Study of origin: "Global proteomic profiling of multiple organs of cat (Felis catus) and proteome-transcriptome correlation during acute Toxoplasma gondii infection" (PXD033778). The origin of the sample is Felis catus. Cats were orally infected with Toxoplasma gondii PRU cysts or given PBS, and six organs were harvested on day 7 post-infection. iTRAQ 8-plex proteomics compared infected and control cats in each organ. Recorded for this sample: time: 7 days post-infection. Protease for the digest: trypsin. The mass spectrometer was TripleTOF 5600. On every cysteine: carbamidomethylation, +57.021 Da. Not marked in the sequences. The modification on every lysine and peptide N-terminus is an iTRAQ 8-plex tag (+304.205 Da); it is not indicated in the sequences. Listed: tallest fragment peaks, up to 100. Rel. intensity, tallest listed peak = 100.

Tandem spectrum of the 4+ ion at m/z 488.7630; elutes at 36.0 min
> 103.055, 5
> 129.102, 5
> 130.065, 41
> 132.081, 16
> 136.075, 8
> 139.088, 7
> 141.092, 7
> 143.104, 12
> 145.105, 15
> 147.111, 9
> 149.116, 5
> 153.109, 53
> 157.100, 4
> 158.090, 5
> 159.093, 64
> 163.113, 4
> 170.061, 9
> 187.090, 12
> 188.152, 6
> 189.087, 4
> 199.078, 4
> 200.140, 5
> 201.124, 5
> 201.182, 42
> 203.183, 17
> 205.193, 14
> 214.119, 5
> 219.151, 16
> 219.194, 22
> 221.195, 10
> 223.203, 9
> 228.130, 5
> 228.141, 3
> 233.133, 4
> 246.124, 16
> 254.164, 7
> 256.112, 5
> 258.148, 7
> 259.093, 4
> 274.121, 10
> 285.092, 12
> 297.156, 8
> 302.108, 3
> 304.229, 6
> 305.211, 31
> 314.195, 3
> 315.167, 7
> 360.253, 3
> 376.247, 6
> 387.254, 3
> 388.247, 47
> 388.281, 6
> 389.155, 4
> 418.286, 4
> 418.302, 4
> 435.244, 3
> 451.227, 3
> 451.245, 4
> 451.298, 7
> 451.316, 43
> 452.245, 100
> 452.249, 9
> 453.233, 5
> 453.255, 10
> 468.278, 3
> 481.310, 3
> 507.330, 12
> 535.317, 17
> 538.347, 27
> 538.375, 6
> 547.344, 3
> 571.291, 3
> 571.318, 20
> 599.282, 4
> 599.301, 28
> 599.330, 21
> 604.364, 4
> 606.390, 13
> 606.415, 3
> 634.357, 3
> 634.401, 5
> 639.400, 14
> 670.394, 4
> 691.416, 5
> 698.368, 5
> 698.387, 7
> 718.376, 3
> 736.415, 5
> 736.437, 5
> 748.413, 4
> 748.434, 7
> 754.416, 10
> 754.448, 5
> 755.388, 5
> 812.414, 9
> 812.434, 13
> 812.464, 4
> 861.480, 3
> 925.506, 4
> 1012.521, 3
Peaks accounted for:
| m/z | ion |
|---|---|
| 451.32 | y1 +K |
| 538.35 | y2 +S |
| 639.40 | y3 +T |
| 754.42 | y4 +D |
| 599.33 | y8++ |
| 452.25 | b1 +M[Oxidation] |
| 698.39 | b3 +FV |
| 812.43 | b5 +GG |
| 925.51 | b6 +L |
| 736.42 | y4-H2O |
| 535.32 | b2-CH4SO |
| 748.43 | b5-CH4SO |
| 571.32 | a2 |
| 670.39 | a3 |
| 214.12 | VGG internal |
| 315.17 | GGLS internal |
| 159.09 | immonium W |
| 305.21 | whole tag |
Putative peptide: M[Oxidation]FVGGLSWDTSK
Est. probability: 99%
Close rivals: none
Mass error: -5.4 ppm
Matched intensity: 27%
Cleavages seen: 9 of 11
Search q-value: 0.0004
Observed mass: 1951.023 Da